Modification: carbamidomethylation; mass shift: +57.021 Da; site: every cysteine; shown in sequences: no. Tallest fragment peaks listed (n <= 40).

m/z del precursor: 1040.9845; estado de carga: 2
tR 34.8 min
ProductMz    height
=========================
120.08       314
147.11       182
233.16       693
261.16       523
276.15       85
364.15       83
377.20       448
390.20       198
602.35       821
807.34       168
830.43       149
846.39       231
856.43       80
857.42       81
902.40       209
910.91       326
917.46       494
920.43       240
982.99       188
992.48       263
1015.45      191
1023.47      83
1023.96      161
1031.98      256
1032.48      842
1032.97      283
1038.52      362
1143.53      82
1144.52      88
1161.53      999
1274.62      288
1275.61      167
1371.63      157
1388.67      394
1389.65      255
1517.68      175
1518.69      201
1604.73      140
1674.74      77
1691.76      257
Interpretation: LFESSENIEDSNNPKTEK
Assignment confidence: firm
Formula: C87H137N23O36; Intensity explained: 83%; Cleavages seen: 14 of 17; From protein: Protein EVI2B (EVI2B, P34910); Protein positions: 291-308; Organism: Homo sapiens; Order not fixed by the main ion series: L1-F2, P14-K15
Ions assigned:
imm(F): 120.08
y1: 147.11
a2: 233.16
b2: 261.16
y2: 276.15
internal-FES: 364.15
y3: 377.20
b3: 390.20
y5: 602.35
b7: 807.34
y7: 830.43
y15²⁺: 846.39
y16-NH3²⁺: 902.40
y16²⁺: 910.91
y8: 917.46
b8: 920.43
y9-NH3: 1015.45
precursor-H2O²⁺: 1031.98
y9: 1032.48
y10-H2O: 1143.53
y10-NH3: 1144.52
y10: 1161.53
y11: 1274.62
y12-NH3: 1371.63
y12: 1388.67
y13: 1517.68
y13 iso1: 1518.69
y14: 1604.73
y15-NH3: 1674.74
y15: 1691.76

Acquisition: The sample was prepared from Homo sapiens. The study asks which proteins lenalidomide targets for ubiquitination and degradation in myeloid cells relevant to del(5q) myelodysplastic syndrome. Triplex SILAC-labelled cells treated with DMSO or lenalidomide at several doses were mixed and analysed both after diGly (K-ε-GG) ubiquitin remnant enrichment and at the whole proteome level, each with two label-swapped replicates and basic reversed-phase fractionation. Conditions of this sample: extract: whole proteome; method: triplex SILAC (light/medium/heavy), basic reversed-phase fractionation, Q Exactive; silac mix: light lenalidomide 1 uM, medium lenalidomide 10 uM, heavy DMSO; fraction: 12. Proteins were cut into peptides with trypsin. The peptide ions were fragmented by HCD.